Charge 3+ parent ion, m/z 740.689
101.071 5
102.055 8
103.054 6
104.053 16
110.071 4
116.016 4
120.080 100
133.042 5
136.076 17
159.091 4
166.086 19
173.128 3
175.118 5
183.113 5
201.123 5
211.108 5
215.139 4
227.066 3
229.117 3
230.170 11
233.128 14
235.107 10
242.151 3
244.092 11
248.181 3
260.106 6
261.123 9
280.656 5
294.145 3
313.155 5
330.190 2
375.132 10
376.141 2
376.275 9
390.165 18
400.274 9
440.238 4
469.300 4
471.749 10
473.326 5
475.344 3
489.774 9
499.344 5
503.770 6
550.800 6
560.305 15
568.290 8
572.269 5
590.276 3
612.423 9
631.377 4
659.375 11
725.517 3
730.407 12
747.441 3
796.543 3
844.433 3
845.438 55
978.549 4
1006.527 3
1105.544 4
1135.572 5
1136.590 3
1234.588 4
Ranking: {"[TMT6plex]-GIC[Carbamidomethyl]VADPYEVTVMQDFF": "99%"}
Share of listed intensity explained: 70%; Bond coverage: 9 of 16; Species: Bos taurus; Precursor neutral mass: 2219.045 Da; Specificity: one end was not made by the enzyme; Order taken from the database: G1-I2, P7-Y8, V10-D15
Ion assignments: y(1) = 166.086, y(2) = 313.155, b(2) = 400.274, b(3) = 560.305, b(4) = 659.375, b(5) = 730.407, b(6) = 845.438, b(8) = 1105.544, b(9) = 1234.588, a(4) = 631.377, internal VT-CO = 173.128, internal VT-H2O = 183.113, internal VT = 201.123, internal EV-H2O = 211.108, internal EV = 229.117, internal PY-CO = 233.128, internal QD = 244.092, internal C[Carbamidomethyl]V = 260.106, internal PY = 261.123, internal MQD = 375.132, internal PYE = 390.165, internal PYEVT = 590.276, imm. Q = 101.071, imm. E = 102.055, imm. M = 104.053, imm. F = 120.080, imm. C(cam) = 133.042, imm. Y = 136.076, cleaved tag = 230.170

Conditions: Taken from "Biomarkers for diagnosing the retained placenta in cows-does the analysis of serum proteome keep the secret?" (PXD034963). Sample: Bos taurus. Recorded for this sample: material: serum; time: 12-24 h after calving; mixed groups: retained placenta and physiologic puerperium samples plus pooled internal standard. Proteolytic enzyme: trypsin. Note that the instrument was Q Exactive.